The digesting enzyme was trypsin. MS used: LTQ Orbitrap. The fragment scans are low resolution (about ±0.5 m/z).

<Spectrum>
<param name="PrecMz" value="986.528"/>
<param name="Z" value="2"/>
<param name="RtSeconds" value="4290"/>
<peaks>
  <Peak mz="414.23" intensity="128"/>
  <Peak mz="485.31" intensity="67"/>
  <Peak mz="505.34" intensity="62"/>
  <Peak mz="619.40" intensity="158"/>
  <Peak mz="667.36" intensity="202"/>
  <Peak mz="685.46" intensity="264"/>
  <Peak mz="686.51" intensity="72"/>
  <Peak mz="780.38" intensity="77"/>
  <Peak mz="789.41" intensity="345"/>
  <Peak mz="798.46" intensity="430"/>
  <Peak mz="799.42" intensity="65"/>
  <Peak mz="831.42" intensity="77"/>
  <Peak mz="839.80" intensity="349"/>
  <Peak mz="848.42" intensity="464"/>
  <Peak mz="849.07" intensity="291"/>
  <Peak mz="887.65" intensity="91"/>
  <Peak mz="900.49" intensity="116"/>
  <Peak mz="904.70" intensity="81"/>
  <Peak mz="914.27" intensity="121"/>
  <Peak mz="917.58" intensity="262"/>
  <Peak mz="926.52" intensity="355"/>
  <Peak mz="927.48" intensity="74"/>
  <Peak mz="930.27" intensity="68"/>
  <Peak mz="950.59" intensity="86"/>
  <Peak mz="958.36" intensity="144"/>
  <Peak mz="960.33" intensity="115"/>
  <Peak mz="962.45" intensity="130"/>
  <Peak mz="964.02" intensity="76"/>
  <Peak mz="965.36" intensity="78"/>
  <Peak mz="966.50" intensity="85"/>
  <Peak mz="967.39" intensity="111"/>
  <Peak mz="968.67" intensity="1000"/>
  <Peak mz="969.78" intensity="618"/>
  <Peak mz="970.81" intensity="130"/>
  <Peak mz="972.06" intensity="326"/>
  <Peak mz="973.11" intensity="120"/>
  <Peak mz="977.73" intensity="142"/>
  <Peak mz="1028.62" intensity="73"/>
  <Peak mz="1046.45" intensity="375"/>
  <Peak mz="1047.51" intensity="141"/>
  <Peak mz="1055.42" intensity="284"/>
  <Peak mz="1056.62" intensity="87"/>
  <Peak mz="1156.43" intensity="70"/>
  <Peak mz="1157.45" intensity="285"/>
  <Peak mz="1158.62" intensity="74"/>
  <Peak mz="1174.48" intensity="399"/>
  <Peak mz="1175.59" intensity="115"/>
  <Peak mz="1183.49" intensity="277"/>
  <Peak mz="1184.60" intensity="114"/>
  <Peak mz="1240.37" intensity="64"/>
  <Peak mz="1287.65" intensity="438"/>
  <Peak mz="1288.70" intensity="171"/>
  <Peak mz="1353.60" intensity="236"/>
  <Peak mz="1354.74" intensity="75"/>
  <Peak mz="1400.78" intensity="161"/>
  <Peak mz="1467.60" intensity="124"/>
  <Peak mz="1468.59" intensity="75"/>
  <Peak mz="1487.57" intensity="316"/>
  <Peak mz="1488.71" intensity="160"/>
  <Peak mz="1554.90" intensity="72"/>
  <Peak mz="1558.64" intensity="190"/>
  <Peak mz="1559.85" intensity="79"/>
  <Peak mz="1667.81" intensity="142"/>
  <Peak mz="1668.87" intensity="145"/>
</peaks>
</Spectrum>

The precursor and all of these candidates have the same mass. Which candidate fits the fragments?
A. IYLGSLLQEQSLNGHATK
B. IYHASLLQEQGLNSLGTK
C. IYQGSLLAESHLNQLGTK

Which one? B, IYHASLLQEQGLNSLGTK. The matched b and y ions number 2 for A, 25 for B and 4 for C.

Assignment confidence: secure
Annotated peaks:
505.34 → y5
619.40 → y6
789.41 → y8
917.58 → y9
1046.45 → y10
1174.48 → y11
1287.65 → y12
1400.78 → y13
1487.57 → y14
1558.64 → y15
848.42 → y16 2+
930.27 → y17 2+
414.23 → b3
485.31 → b4
685.46 → b6
798.46 → b7
926.52 → b8
1055.42 → b9
1183.49 → b10
1240.37 → b11
1353.60 → b12
1467.60 → b13
1554.90 → b14
1667.81 → b15
900.49 → y9-NH3
1028.62 → y10-H2O
1156.43 → y11-H2O
1157.45 → y11-NH3
667.36 → b6-H2O
780.38 → b7-H2O
977.73 → precursor-H2O 2+
686.51 → b6 isotope
799.42 → b7 isotope
927.48 → b8 isotope
1047.51 → y10 isotope
1056.62 → b9 isotope
1158.62 → y11-NH3 isotope
1175.59 → y11 isotope
1184.60 → b10 isotope
1288.70 → y12 isotope
1354.74 → b12 isotope
1468.59 → b13 isotope
1488.71 → y14 isotope
1668.87 → b15 isotope